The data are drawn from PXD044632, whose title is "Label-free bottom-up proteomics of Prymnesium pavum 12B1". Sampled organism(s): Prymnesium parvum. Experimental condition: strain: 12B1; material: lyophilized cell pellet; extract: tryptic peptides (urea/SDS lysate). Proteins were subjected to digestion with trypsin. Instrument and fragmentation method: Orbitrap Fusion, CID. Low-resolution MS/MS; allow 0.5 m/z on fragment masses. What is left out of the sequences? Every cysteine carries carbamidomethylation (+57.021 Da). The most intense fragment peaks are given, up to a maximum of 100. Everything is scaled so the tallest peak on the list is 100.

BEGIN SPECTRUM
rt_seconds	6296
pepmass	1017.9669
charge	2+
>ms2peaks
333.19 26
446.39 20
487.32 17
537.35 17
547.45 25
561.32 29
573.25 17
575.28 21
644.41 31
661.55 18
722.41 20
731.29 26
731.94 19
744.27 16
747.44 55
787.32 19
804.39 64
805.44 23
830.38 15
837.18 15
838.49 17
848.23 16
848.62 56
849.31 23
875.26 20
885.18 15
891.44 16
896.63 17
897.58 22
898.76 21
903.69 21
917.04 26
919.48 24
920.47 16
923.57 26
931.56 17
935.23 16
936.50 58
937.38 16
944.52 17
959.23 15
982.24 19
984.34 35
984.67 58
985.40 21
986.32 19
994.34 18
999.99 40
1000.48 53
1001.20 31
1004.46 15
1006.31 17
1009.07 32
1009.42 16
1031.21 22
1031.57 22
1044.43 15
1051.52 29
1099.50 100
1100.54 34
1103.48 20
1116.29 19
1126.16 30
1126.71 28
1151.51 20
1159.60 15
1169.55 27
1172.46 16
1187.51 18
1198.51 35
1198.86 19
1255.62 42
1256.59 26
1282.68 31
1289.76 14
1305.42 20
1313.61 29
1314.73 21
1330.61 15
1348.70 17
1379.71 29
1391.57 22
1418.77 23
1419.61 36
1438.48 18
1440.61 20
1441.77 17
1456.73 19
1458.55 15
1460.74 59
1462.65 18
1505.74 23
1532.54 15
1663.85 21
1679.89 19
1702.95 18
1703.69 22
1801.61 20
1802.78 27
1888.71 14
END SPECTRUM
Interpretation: EIEGTSYEDYTSVDIVSK
Confidence: 0.99
PTMs: none; Formula: C88H135N19O36; Error: -6.1 ppm; Backbone bonds with an ion: 11 of 17; Protein: Enoyl reductase (ER) domain-containing protein (AB1Y20_014474, A0AB34IGV4); Position in protein: 493-510; Taxon: Prymnesium parvum; Precursor neutral mass: 2033.919 Da; Residues whose order the peaks leave open: E1-E3, G4-T5, D9-Y10, S12-V13, V16-S17
Assignments: 848.62 -> y8+, 747.44 -> y7+, 1255.62 -> y11+, 1009.07 -> precursor-H2O++, 561.32 -> y5+, 1126.71 -> y10+, 1169.55 -> b10-H2O+, 333.19 -> y3+, 1256.59 -> y11+ isotope, 1505.74 -> y13+, 1418.77 -> y12+, 1663.85 -> y15+, 446.39 -> y4+, 1456.73 -> b13-H2O+, 1187.51 -> b10+, 891.44 -> b8-H2O+, 830.38 -> y8-H2O+, 1888.71 -> b17+